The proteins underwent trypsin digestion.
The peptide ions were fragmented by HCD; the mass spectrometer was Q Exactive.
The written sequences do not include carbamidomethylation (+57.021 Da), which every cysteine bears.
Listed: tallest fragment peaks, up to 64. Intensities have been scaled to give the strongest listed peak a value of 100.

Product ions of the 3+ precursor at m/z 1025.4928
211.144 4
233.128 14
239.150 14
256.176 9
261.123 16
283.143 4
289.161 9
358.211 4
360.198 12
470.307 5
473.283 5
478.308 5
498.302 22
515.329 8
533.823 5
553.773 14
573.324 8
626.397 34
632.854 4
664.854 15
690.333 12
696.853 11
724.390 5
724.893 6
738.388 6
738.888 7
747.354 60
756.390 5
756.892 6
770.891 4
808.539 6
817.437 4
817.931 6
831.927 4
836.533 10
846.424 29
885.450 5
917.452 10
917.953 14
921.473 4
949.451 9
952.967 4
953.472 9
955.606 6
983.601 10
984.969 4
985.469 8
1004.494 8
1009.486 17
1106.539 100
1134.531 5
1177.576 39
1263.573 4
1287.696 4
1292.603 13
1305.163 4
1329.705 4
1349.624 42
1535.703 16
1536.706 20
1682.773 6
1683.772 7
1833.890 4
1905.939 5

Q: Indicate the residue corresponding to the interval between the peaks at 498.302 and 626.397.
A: The separation is 128.095, consistent with lysine (K) at residue mass 128.095.

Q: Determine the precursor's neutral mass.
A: 3073.457 Da, which is the difference m/z − 1.00728 multiplied by 3.

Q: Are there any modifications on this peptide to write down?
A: Yes, it bears oxidation on M9 and oxidation on M10.

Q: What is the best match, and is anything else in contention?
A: VRLEKPLFM(+15.99)M(+15.99)DFWGDAPYVGGCIAGGR (prob. 0.99)

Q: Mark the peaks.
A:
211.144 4 internal-PL
233.128 14 internal-PY-CO
239.150 14 b2-NH3
256.176 9 b2
261.123 16 internal-PY
283.143 4 none
289.161 9 y3
358.211 4 internal-PLF
360.198 12 y4
470.307 5 a4
473.283 5 y5
478.308 5 none
498.302 22 b4
515.329 8 none
533.823 5 none
553.773 14 y11^2+
573.324 8 none
626.397 34 b5
632.854 4 none
664.854 15 none
690.333 12 y7
696.853 11 b11^2+
724.390 5 none
724.893 6 none
738.388 6 none
738.888 7 none
747.354 60 y8
756.390 5 none
756.892 6 none
770.891 4 none
808.539 6 a7
817.437 4 none
817.931 6 none
831.927 4 none
836.533 10 b7
846.424 29 y9
885.450 5 none
917.452 10 none
917.953 14 none
921.473 4 none
949.451 9 b15^2+
952.967 4 none
953.472 9 none
955.606 6 a8
983.601 10 b8
984.969 4 b16^2+
985.469 8 b16^2+ iso1
1004.494 8 none
1009.486 17 y10
1106.539 100 y11
1134.531 5 none
1177.576 39 y12
1263.573 4 none
1287.696 4 none
1292.603 13 y13
1305.163 4 none
1329.705 4 none
1349.624 42 y14
1535.703 16 y15
1536.706 20 y15 iso1
1682.773 6 y16
1683.772 7 y16 iso1
1833.890 4 b15-CH4SO
1905.939 5 none

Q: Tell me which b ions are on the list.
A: b2, b4, b5, b7, b8, b11, b15 and b16.

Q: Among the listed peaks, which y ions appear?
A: y3, y4, y5, y7, y8, y9, y10, y11, y12, y13, y14, y15 and y16.